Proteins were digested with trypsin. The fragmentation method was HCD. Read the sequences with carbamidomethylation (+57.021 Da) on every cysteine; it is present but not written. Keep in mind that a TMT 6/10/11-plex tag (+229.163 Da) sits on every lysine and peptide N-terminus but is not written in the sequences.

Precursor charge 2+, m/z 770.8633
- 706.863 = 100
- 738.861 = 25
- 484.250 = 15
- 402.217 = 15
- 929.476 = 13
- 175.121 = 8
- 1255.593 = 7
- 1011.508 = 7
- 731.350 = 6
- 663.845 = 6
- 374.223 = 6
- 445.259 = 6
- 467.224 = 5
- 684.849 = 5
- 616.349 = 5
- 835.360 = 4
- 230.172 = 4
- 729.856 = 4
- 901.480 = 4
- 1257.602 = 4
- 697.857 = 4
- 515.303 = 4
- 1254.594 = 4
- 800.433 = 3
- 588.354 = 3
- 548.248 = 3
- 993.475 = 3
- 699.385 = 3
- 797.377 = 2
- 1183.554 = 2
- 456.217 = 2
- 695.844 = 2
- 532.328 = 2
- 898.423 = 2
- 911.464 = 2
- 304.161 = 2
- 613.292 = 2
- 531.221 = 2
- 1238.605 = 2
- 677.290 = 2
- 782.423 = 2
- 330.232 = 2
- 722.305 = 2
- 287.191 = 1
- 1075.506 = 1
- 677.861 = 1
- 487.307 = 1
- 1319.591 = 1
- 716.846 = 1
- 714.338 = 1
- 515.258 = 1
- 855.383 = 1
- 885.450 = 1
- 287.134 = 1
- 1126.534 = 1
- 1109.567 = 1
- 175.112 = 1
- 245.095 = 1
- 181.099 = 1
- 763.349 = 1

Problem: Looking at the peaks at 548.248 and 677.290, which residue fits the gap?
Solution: Measured gap 129.042 versus residue mass 129.043: a match to glutamate (E).

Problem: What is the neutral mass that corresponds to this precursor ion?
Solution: Result 1539.712 Da; calc: (m/z − 1.00728) × 2.

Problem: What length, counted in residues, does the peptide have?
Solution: The peptide is 11 residues long.

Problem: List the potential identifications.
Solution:
1. GDLTM[Oxidation]TEPM[Oxidation]ER (99%)

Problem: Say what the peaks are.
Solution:
175.121	y1
230.172	whole tag
287.134	y2-17
287.191	b1
304.161	y2
374.223	a2
402.217	b2
484.250	y4-64
487.307	a3
515.303	b3
531.221	y4-17
548.248	y4
588.354	a4
613.292	y5-64
616.349	b4
677.290	y5
699.385	b5-64
714.338	y6-64
738.861	precursor-64^2+
800.433	b6-64
929.476	b7-64
993.475	b7
1075.506	y9-64

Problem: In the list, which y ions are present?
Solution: y1, y2, y4 and y5.

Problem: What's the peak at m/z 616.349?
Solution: For m/z 616.349, the assignment is b4: the first 4 residues (GDLT), charge 1+.

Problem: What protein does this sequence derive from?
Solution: Dynein beta chain, flagellar outer arm (ODA4, Q39565), residues 4363 to 4373; number of other genes with the same peptide: 1.

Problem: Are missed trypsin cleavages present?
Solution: The peptide contains none.